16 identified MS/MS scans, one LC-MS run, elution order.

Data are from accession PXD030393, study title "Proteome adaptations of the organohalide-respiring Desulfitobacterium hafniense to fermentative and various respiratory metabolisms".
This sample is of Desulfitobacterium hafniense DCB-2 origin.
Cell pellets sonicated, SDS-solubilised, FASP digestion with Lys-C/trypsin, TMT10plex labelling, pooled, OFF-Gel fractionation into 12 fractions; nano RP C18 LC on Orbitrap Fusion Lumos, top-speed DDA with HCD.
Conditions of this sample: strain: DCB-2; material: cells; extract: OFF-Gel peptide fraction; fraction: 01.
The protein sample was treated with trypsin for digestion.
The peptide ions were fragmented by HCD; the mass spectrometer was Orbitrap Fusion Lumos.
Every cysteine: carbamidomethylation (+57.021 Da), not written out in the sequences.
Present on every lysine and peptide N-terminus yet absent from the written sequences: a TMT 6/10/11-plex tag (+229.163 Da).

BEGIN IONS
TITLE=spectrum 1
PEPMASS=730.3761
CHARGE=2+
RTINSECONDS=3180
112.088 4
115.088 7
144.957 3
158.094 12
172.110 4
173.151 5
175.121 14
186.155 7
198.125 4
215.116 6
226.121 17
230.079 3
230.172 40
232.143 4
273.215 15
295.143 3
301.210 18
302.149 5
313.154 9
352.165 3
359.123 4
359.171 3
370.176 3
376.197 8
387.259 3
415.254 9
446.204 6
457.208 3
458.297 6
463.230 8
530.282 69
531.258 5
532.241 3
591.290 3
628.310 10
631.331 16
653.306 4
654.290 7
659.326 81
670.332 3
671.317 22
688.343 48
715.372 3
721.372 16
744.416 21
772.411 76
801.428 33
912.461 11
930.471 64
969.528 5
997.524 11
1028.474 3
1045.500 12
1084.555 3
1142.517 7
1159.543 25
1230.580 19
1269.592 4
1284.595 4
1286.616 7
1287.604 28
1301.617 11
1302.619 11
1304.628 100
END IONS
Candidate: ANDELPQSGSGR
Posterior probability: 0.99
Peaks accounted for:
112.088  imm R-NH3
158.094  y1-NH3
175.121  y1
198.125  int. PQ-CO
215.116  y2-NH3
226.121  int. PQ
230.079  int. ND
230.172  whole tag
232.143  y2
273.215  a1
295.143  int. PQS-H2O
301.210  b1
302.149  y3-NH3
313.154  int. PQS
359.123  int. NDE
359.171  y4-NH3
370.176  int. PQSG
376.197  y4
387.259  a2
415.254  b2
446.204  y5-NH3
457.208  int. PQSGS
463.230  y5
530.282  b3
591.290  y6
631.331  a4
659.326  b4
670.332  y7-H2O
671.317  y7-NH3
688.343  y7
721.372  p-H2O++
744.416  a5
772.411  b5
801.428  y8
912.461  y9-H2O
930.471  y9
969.528  a7
997.524  b7
1028.474  y10-NH3
1045.500  y10
1084.555  b8
1142.517  y11-NH3
1159.543  y11

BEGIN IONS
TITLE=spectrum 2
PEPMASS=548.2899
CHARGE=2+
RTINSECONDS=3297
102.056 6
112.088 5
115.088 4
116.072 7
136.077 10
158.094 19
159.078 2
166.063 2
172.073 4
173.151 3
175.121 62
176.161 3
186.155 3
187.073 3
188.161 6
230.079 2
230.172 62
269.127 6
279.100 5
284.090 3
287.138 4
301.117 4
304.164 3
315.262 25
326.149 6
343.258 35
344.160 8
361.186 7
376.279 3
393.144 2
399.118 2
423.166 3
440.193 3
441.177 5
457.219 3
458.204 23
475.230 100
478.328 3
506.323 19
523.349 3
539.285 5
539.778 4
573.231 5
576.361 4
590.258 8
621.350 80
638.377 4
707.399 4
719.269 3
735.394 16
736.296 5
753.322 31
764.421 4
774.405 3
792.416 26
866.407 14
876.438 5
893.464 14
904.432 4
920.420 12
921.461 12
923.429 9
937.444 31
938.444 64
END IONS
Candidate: IYDNGER
Posterior probability: 0.99
Peaks accounted for:
102.056  imm E
112.088  imm R-NH3
136.077  imm Y
158.094  y1-NH3
159.078  int. GE-CO
172.073  int. NG
175.121  y1
187.073  int. GE
230.079  int. DN
230.172  whole tag
279.100  int. YD
287.138  y2-NH3
301.117  int. NGE
304.164  y2
315.262  a1
343.258  b1
344.160  y3-NH3
361.186  y3
393.144  int. YDN
457.219  y4-H2O
458.204  y4-NH3
475.230  y4
478.328  a2
506.323  b2
539.285  p-H2O++
539.778  p-NH3++
573.231  y5-NH3
590.258  y5
621.350  b3
707.399  a4
735.394  b4
736.296  y6-NH3
753.322  y6
764.421  a5
774.405  b5-H2O
792.416  b5
893.464  a6
904.432  b6-NH3
921.461  b6

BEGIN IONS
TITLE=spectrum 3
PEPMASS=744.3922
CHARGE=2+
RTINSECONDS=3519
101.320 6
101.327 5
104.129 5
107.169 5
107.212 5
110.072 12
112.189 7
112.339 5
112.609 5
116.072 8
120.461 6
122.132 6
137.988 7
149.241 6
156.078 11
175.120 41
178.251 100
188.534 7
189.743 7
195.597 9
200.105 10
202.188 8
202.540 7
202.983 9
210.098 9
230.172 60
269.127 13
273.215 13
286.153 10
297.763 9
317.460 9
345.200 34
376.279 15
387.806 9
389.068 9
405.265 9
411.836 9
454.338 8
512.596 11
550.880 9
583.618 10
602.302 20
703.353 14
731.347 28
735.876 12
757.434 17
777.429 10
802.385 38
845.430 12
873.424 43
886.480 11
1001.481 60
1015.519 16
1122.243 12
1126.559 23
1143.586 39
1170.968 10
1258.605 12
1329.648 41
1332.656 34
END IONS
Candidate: DQEEAAQLAQR
Posterior probability: 0.99
Peaks accounted for:
175.120  y1
230.172  whole tag
286.153  y2-NH3
345.200  b1
602.302  b3
703.353  a4
731.347  b4
735.876  p-NH3++
757.434  y7
802.385  b5
845.430  a6
873.424  b6
886.480  y8
1001.481  b7
1015.519  y9
1126.559  y10-NH3
1143.586  y10

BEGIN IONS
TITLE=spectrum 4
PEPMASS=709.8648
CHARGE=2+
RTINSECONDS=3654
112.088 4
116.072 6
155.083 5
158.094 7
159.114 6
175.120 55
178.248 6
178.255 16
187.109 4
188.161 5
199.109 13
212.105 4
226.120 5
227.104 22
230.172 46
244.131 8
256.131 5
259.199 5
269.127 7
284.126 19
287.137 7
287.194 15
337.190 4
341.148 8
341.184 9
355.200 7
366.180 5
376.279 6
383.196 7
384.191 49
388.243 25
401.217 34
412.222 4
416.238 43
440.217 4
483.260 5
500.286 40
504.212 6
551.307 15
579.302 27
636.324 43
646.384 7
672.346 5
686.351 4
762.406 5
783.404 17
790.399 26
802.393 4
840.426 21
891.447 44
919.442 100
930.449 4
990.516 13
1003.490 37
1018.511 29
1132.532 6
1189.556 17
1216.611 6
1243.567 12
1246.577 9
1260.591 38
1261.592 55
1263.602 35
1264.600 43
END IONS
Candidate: GEYGPGEVPER
Posterior probability: 0.99
Peaks accounted for:
112.088  imm R-NH3
155.083  int. GP
158.094  y1-NH3
175.120  y1
199.109  int. PE-CO
212.105  int. GPG
227.104  int. PE
230.172  whole tag
259.199  a1
284.126  int. PGE
287.137  y2-NH3
287.194  b1
341.148  int. GPGE
383.196  int. PGEV
384.191  y3-NH3
388.243  a2
401.217  y3
416.238  b2
483.260  y4-NH3
500.286  y4
551.307  a3
579.302  b3
636.324  b4
686.351  y6
762.406  a6
783.404  y7
790.399  b6
840.426  y8
891.447  a7
919.442  b7
990.516  a8
1003.490  y9
1018.511  b8
1132.532  y10

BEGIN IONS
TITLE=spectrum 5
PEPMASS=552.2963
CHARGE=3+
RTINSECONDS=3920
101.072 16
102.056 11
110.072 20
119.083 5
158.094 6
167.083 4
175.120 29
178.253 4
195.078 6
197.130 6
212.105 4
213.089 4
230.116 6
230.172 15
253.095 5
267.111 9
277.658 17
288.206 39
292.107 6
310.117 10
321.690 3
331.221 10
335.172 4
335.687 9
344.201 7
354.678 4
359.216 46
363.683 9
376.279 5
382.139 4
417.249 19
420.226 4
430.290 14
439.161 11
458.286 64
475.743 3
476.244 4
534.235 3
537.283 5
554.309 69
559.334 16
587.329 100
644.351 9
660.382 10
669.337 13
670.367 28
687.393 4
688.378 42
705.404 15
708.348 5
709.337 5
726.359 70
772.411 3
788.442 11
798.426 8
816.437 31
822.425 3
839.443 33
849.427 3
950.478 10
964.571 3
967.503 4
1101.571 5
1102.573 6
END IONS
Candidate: EVETQLGDHELR
Posterior probability: 0.99
Peaks accounted for:
101.072  imm Q
102.056  imm E
110.072  imm H
158.094  y1-NH3
175.120  y1
212.105  int. TQ-H2O
230.116  int. TQ
230.172  whole tag
253.095  int. DH
267.111  int. HE
277.658  y4++
288.206  y2
310.117  int. GDH
331.221  a1
335.172  y5++
354.678  y6-H2O++
359.216  b1
363.683  y6++
382.139  int. DHE
417.249  y3
420.226  y7++
430.290  a2
439.161  int. GDHE
458.286  b2
475.743  y8-NH3++
476.244  y8-NH3++ iso1
537.283  y4-NH3
554.309  y4
559.334  a3
587.329  b3
660.382  a4
669.337  y5
670.367  b4-H2O
688.378  b4
708.348  y6-H2O
709.337  y6-NH3
726.359  y6
788.442  a5
798.426  b5-H2O
816.437  b5
822.425  y7-NH3
839.443  y7
950.478  y8-NH3
967.503  y8
1101.571  b8
1102.573  b8 iso1

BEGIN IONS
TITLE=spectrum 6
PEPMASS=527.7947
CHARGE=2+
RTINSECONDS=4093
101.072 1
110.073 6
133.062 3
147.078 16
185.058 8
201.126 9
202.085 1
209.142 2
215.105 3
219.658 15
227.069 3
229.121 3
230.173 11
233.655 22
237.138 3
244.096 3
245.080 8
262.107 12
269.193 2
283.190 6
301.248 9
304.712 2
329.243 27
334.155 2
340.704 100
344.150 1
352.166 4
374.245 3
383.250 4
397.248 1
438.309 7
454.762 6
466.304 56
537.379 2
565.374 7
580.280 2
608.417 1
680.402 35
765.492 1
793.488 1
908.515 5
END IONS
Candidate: VHVDIDQ
Posterior probability: 0.99
Peaks accounted for:
101.072  imm Q
110.073  imm H
147.078  y1
201.126  int. DI-CO
209.142  int. HV-CO
215.105  int. VD
229.121  int. DI
230.173  whole tag
237.138  int. HV
244.096  y2-H2O
245.080  y2-NH3
262.107  y2
301.248  a1
329.243  b1
340.704  b4++
344.150  int. DID
352.166  int. HVD
397.248  b5++
438.309  a2
454.762  b6++
466.304  b2
537.379  a3
565.374  b3
680.402  b4
765.492  a5
793.488  b5
908.515  b6

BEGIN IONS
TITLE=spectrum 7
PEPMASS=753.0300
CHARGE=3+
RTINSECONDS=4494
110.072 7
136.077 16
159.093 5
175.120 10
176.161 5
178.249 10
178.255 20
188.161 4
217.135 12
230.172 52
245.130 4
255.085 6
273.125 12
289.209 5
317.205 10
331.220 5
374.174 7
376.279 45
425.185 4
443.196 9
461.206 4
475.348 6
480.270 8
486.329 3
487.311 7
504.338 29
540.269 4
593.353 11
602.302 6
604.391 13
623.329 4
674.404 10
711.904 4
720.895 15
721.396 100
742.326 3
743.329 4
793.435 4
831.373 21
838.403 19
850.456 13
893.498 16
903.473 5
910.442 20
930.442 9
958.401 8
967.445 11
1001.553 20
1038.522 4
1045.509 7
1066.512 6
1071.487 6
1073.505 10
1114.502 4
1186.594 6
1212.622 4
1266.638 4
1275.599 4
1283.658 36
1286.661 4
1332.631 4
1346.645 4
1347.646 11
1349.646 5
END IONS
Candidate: TYEETGYLLTDSDNHNR
Posterior probability: 0.90
Peaks accounted for:
110.072  imm H
136.077  imm Y
175.120  y1
230.172  whole tag
331.220  b1
540.269  y4
623.329  b3
742.326  y6
910.442  b6
958.401  y8
1045.509  a7
1071.487  y9
1073.505  b7
1186.594  b8
1347.646  y11

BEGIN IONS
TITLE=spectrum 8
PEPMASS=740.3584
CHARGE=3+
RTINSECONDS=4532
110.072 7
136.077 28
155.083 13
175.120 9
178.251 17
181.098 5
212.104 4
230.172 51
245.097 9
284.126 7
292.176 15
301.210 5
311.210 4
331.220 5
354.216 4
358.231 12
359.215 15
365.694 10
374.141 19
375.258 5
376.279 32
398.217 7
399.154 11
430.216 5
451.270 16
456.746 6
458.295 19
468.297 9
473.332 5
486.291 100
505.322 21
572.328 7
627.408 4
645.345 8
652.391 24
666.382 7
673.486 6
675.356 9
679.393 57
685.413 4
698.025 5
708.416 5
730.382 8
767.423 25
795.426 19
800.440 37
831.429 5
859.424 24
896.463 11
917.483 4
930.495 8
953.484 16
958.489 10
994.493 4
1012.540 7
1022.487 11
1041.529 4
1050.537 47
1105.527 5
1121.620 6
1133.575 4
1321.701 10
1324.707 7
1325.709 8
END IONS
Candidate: AGQPM(ox)EYM(ox)PGEDFEK
Posterior probability: 0.99
Peaks accounted for:
136.077  imm Y
155.083  int. PG
230.172  whole tag
245.097  int. PM(ox)
284.126  int. PGE
301.210  b1
358.231  b2
374.141  int. PM(ox)E
376.279  y1
399.154  int. PGED
458.295  a3
486.291  b3
505.322  y2
652.391  y3
666.382  b5-CH4SO
730.382  b5
767.423  y4
795.426  b6-CH4SO
831.429  a6
859.424  b6
896.463  y5
953.484  y6
958.489  b7-CH4SO
994.493  a7
1022.487  b7
1050.537  y7
1105.527  b8-CH4SO
1133.575  y8-CH4SO

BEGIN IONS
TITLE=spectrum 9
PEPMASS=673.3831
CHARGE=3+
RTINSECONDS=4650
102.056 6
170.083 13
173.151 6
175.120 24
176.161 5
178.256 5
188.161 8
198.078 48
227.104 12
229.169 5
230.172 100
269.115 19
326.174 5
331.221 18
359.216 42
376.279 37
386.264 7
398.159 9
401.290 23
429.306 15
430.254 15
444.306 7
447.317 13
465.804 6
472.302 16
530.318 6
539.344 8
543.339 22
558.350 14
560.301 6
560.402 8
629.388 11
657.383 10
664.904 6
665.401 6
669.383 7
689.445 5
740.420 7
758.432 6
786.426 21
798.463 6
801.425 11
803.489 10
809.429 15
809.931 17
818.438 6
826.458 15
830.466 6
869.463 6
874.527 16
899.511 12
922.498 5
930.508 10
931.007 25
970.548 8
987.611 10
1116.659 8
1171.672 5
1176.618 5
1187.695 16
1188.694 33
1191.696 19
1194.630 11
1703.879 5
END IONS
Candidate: EALEETGEGKDILR
Posterior probability: 0.99
Peaks accounted for:
102.056  imm E
175.120  y1
230.172  whole tag
331.221  a1
359.216  b1
401.290  y3
430.254  b2
465.804  y6++
530.318  int. GKD
543.339  b3
786.426  y12-NH3++
801.425  b5
809.429  b11++
809.931  b11++ iso1
830.466  y13++
1116.659  y8

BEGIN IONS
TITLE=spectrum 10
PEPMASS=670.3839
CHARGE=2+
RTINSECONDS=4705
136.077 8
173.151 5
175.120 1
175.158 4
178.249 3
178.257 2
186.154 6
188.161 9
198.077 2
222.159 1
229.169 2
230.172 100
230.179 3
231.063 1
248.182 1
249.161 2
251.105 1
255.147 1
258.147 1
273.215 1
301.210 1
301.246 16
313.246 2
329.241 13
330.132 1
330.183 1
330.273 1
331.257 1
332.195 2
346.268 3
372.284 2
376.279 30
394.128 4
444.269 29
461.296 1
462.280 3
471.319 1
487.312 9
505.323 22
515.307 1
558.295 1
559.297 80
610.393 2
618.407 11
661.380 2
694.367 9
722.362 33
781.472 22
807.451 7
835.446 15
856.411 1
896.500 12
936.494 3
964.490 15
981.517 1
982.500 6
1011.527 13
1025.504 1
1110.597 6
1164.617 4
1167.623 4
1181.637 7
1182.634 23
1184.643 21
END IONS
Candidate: VDDYIEK
Posterior probability: 0.99
Peaks accounted for:
136.077  imm Y
230.172  whole tag
231.063  int. DD
301.246  a1
329.241  b1
376.279  y1
394.128  int. DDY
444.269  b2
487.312  y2-H2O
505.323  y2
559.297  b3
618.407  y3
661.380  p-H2O++
694.367  a4
722.362  b4
781.472  y4
807.451  a5
835.446  b5
896.500  y5
936.494  a6
964.490  b6
1011.527  y6

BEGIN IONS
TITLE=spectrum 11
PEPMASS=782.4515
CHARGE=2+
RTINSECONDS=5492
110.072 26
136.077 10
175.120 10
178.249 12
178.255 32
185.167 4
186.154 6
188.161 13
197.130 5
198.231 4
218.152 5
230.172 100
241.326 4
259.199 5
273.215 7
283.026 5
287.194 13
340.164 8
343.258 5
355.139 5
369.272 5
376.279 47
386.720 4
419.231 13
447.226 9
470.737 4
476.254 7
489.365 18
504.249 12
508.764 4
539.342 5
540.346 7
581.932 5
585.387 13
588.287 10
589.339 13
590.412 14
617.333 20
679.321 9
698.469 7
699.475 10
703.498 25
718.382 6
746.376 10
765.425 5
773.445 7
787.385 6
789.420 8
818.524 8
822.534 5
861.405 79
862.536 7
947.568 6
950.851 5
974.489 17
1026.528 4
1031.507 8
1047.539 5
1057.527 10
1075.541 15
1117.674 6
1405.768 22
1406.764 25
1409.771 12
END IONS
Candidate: GCGLEDLTLK
Posterior probability: 0.99
Peaks accounted for:
230.172  whole tag
259.199  a1
287.194  b1
376.279  y1
419.231  a2
447.226  b2
476.254  a3
489.365  y2
504.249  b3
589.339  a4
590.412  y3
617.333  b4
703.498  y4
718.382  a5
746.376  b5
773.445  p-H2O++
818.524  y5
861.405  b6
947.568  y6
974.489  b7
1047.539  a8
1057.527  b8-H2O
1075.541  b8
1117.674  y8

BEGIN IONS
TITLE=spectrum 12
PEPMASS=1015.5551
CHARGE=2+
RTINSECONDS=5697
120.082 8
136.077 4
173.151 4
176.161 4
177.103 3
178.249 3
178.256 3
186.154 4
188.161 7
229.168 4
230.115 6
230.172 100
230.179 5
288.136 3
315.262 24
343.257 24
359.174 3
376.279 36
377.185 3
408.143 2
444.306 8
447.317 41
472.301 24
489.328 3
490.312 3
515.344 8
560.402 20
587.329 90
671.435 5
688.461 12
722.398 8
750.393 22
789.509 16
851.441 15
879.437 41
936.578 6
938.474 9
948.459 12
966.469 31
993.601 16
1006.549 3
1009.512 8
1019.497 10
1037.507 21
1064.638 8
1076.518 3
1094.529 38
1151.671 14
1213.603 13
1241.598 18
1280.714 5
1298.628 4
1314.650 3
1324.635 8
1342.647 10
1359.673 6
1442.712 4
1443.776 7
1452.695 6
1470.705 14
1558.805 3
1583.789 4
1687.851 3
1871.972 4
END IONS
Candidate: IEDYESAGFTQIAK
Posterior probability: 0.99
Peaks accounted for:
120.082  imm F
136.077  imm Y
230.115  int. TQ
230.172  whole tag
315.262  a1
343.257  b1
359.174  int. FTQ-H2O
376.279  y1
377.185  int. FTQ
408.143  int. EDY
444.306  a2
447.317  y2
472.301  b2
560.402  y3
587.329  b3
671.435  y4-NH3
688.461  y4
722.398  y11++
750.393  b4
789.509  y5
851.441  a5
879.437  b5
936.578  y6
938.474  a6
948.459  b6-H2O
966.469  b6
993.601  y7
1006.549  p-H2O++
1009.512  a7
1019.497  b7-H2O
1037.507  b7
1064.638  y8
1076.518  b8-H2O
1094.529  b8
1151.671  y9
1213.603  a9
1241.598  b9
1280.714  y10
1314.650  a10
1324.635  b10-H2O
1342.647  b10
1442.712  a11
1443.776  y11
1452.695  b11-H2O
1470.705  b11
1558.805  y12
1583.789  b12
1687.851  y13

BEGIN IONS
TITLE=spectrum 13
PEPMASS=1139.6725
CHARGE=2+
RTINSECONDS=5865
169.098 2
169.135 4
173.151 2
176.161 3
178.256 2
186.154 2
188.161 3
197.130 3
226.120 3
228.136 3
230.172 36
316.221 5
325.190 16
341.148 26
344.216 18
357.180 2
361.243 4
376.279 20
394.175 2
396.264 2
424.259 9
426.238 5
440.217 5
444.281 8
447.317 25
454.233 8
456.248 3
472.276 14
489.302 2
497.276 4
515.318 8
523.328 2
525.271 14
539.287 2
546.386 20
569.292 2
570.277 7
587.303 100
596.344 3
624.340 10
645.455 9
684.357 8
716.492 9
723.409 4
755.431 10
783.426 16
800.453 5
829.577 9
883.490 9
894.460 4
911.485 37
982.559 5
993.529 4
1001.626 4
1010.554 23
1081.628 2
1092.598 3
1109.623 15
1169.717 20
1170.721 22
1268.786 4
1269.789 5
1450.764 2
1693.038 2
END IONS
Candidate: NQDPVQVVPAGDIAVVAK
Posterior probability: 0.99
Peaks accounted for:
169.098  int. PA
169.135  int. PV-CO
197.130  int. PV
226.120  int. PAG
228.136  int. VQ
230.172  whole tag
316.221  a1
325.190  int. PVQ
341.148  int. QDP
344.216  b1
357.180  int. AGDI
376.279  y1
424.259  int. PVQV
440.217  int. QDPV
444.281  a2
447.317  y2
454.233  int. PAGDI
472.276  b2
523.328  int. PVQVV
525.271  int. PAGDIA
546.386  y3
569.292  b3-H2O
570.277  b3-NH3
587.303  b3
645.455  y4
684.357  b4
716.492  y5
755.431  a5
783.426  b5
829.577  y6
883.490  a6
894.460  b6-NH3
911.485  b6
982.559  a7
993.529  b7-NH3
1001.626  y8
1010.554  b7
1081.628  a8
1092.598  b8-NH3
1109.623  b8
1169.717  y10
1170.721  y10 iso1
1268.786  y11
1269.789  y11 iso1

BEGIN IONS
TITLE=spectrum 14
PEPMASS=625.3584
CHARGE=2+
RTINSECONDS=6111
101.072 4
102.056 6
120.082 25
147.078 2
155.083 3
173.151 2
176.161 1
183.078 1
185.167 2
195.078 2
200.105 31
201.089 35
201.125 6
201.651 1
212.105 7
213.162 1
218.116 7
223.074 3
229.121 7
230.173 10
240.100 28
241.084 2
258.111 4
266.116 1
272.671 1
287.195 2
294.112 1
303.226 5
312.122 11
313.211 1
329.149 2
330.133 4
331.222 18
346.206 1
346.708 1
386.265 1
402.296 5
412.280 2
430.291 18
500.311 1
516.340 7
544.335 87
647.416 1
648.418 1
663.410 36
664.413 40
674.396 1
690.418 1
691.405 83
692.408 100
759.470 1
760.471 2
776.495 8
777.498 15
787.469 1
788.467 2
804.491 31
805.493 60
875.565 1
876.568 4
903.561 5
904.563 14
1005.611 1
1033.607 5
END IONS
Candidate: TVNFLVEQA
Posterior probability: 0.99
Peaks accounted for:
101.072  imm Q
102.056  imm E
120.082  imm F
185.167  int. LV-CO
200.105  y2-H2O
201.089  y2-NH3
201.125  int. VE-CO
213.162  int. LV
218.116  y2
229.121  int. VE
230.173  whole tag
240.100  int. EQ-H2O
258.111  int. EQ
303.226  a1
329.149  y3-H2O
330.133  y3-NH3
331.222  b1
402.296  a2
412.280  b2-H2O
430.291  b2
516.340  a3
544.335  b3
663.410  a4
691.405  b4
776.495  a5
787.469  b5-NH3
804.491  b5
875.565  a6
903.561  b6

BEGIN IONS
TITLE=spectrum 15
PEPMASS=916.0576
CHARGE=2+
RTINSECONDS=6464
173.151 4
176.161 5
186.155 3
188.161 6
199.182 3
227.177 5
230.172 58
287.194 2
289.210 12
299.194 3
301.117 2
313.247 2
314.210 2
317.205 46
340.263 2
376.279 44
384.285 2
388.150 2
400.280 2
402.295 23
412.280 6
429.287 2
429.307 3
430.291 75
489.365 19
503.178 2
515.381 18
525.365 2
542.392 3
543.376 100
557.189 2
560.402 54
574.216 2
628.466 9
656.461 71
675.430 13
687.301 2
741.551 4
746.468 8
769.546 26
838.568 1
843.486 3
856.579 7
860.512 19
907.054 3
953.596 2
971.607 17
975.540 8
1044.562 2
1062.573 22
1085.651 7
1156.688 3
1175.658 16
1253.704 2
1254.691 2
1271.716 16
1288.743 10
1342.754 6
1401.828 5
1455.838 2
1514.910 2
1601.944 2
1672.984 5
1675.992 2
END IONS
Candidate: SLLLLSDNADALK
Posterior probability: 0.99
Peaks accounted for:
199.182  int. LL-CO
227.177  int. LL
230.172  whole tag
289.210  a1
301.117  int. DNA
314.210  int. LLS
317.205  b1
340.263  int. LLL
376.279  y1
388.150  int. SDNA
402.295  a2
412.280  b2-H2O
430.291  b2
489.365  y2
515.381  a3
525.365  b3-H2O
542.392  y3-H2O
543.376  b3
560.402  y3
628.466  a4
656.461  b4
675.430  y4
741.551  a5
746.468  y5
769.546  b5
838.568  b6-H2O
843.486  y6-NH3
856.579  b6
860.512  y6
907.054  p-H2O++
953.596  b7-H2O
971.607  b7
975.540  y7
1044.562  y8-H2O
1062.573  y8
1085.651  b8
1156.688  b9
1175.658  y9
1253.704  b10-H2O
1254.691  b10-NH3
1271.716  b10
1288.743  y10
1342.754  b11
1401.828  y11
1455.838  b12
1514.910  y12

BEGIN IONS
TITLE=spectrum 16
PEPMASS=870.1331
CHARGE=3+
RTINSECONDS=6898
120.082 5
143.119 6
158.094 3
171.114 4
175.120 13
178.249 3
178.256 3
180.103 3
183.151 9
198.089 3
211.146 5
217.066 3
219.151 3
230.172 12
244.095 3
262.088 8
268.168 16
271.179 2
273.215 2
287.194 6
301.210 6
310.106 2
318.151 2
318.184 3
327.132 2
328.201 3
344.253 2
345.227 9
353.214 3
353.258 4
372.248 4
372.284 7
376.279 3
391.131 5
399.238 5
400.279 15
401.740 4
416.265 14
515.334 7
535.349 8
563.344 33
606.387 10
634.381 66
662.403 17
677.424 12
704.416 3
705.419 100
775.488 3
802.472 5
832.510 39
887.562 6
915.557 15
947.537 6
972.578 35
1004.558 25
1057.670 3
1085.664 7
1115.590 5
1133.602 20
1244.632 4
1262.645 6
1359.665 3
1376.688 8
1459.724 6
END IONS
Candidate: GLYAAPLGIM(ox)NEEGDGIFVAGIR
Posterior probability: 0.99
Peaks accounted for:
120.082  imm F
143.119  int. LG-CO
158.094  y1-NH3
171.114  int. LG
175.120  y1
183.151  int. PL-CO
211.146  int. PL
230.172  whole tag
244.095  int. NE
262.088  int. M(ox)N
268.168  int. PLG
271.179  y2-NH3
287.194  b1
318.151  int. GIM(ox)
318.184  int. GIF
328.201  y3-NH3
345.227  y3
372.284  a2
391.131  int. M(ox)NE
399.238  y4-NH3
400.279  b2
416.265  y4
515.334  y5
535.349  a3
563.344  b3
606.387  a4
634.381  b4
662.403  y6
677.424  a5
705.419  b5
775.488  y7
802.472  b6
832.510  y8
887.562  a7
915.557  b7
947.537  y9
972.578  b8
1004.558  y10
1057.670  a9
1085.664  b9
1115.590  y11-H2O
1133.602  y11
1244.632  y12-H2O
1262.645  y12
1359.665  y13-NH3
1376.688  y13
1459.724  y14-CH4SO